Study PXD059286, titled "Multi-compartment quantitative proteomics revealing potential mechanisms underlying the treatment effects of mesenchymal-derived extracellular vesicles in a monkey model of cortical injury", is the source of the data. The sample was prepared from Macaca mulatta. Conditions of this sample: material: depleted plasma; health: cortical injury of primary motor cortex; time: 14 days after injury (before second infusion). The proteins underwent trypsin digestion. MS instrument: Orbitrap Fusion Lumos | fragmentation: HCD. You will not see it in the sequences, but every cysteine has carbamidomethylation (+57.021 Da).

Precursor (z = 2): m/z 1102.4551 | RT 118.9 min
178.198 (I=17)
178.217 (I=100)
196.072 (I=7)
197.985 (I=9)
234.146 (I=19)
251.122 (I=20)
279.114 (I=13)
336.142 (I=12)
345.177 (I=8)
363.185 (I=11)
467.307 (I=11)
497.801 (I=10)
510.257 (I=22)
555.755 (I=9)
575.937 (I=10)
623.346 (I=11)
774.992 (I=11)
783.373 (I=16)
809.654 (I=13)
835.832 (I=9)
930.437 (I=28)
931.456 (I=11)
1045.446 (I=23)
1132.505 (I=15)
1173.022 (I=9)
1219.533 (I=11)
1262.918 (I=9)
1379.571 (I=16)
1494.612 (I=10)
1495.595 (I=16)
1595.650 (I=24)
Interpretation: MFGSSVTDCSSN[+0.9840]FCLFESK
Assignment confidence: 98%
Modified residues: deamidation on N12
Calculated mass: 2202.8908 Da
Mass error: +2.2 ppm
Intensity explained: 51%
Observed mass: 2202.896 Da
Annotation: y(7) (930.437), y(13) (1595.650), y(8) (1045.446), y(4) (510.257), a(2) (251.122), y(2) (234.146), y(6) (783.373), y(11) (1379.571), y(9) (1132.505), b(2) (279.114), b(3) (336.142), y(5) (623.346), y(10) (1219.533), y(3) (363.185), y(12) (1494.612), y(3)-H2O (345.177)